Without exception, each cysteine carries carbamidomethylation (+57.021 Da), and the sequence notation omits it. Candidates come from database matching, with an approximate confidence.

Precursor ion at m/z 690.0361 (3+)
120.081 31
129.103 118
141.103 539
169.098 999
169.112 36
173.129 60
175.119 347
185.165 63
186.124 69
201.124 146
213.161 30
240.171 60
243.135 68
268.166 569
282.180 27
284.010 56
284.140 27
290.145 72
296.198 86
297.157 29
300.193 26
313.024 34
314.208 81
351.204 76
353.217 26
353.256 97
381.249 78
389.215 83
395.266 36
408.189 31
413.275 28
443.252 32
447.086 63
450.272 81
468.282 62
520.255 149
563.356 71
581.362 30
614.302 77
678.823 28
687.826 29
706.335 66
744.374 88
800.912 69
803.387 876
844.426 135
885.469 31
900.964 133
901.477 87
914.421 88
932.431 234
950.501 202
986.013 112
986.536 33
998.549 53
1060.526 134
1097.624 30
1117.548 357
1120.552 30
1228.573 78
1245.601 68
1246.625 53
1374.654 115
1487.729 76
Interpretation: PAVISLLEQGKEPWMVDR (prob. 0.99)
Modifications: none | Chemical formula: C93H150N24O27S | Explained intensity: 89% | Backbone bonds with an ion: 17 of 17 | From protein: Zinc finger protein 829 (ZNF829, Q3KNS6) | Protein positions: 81-98 | Order taken from the database: none
Peaks accounted for:
175.12 → y(1)+
290.15 → y(2)+
389.22 → y(3)+
520.26 → y(4)+
706.34 → y(5)+
803.39 → y(6)+
932.43 → y(7)+
1060.53 → y(8)+
1117.55 → y(9)+
1245.60 → y(10)+
1374.65 → y(11)+
687.83 → y(11)++
1487.73 → y(12)+
744.37 → y(12)++
800.91 → y(13)++
844.43 → y(14)++
900.96 → y(15)++
950.50 → y(16)++
986.01 → y(17)++
169.10 → b(2)+
268.17 → b(3)+
381.25 → b(4)+
468.28 → b(5)+
581.36 → b(6)+
914.42 → y(7)-H2O+
1228.57 → y(10)-NH3+
614.30 → y(10)-H2O++
678.82 → y(11)-H2O++
450.27 → b(5)-H2O+
563.36 → b(6)-H2O+
141.10 → a(2)+
240.17 → a(3)+
353.26 → a(4)+
173.13 → int(IS-CO)
185.17 → int(VI-CO)
186.12 → int(GK)
201.12 → int(IS)
213.16 → int(VI)
243.14 → int(LE)
282.18 → int(VIS-H2O)
284.14 → int(PW)
296.20 → int(ISL-H2O)
300.19 → int(VIS)
314.21 → int(ISL)
413.28 → int(VISL)
443.25 → int(SLLE)

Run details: The sample was prepared from Homo sapiens. Proteolytic enzyme: trypsin. Fragmentation was carried out by HCD.